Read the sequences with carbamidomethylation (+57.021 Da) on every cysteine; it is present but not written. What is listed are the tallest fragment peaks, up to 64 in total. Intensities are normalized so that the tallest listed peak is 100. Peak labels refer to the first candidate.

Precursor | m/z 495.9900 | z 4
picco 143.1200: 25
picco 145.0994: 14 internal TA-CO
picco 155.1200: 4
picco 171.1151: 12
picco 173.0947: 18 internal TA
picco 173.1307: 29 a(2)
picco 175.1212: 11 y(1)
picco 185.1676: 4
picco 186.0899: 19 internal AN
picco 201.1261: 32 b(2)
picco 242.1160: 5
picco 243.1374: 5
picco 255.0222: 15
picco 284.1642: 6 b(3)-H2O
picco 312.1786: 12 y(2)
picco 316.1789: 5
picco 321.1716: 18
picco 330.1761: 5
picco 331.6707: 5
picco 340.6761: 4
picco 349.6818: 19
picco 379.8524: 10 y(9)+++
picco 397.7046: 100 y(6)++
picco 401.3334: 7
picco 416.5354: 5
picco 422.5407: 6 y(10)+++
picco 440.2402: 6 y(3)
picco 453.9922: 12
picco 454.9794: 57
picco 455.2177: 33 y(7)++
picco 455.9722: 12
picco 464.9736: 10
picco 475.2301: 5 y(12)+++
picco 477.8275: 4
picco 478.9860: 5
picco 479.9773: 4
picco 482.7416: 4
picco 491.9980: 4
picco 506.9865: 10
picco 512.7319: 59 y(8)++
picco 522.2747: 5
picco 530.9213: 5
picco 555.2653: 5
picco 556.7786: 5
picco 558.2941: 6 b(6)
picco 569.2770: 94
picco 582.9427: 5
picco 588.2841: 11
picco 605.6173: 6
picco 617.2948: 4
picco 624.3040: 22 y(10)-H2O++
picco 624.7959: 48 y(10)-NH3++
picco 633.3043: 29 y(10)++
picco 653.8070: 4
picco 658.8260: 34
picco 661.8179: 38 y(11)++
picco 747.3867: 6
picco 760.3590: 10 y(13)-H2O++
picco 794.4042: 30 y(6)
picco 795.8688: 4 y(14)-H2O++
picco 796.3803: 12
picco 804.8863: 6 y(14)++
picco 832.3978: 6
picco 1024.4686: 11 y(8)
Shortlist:
* LSTAANTGQIDDPQEQHR (99%)
Monoisotopic mass: 1979.9297 Da
Bonds covered: 12 of 17
From protein: Solute carrier family 41 member 3 (SLC41A3, Q96GZ6)
Protein positions: 124-141

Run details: Taxon: Homo sapiens. Proteolysis: trypsin. Ion dissociation was performed by HCD.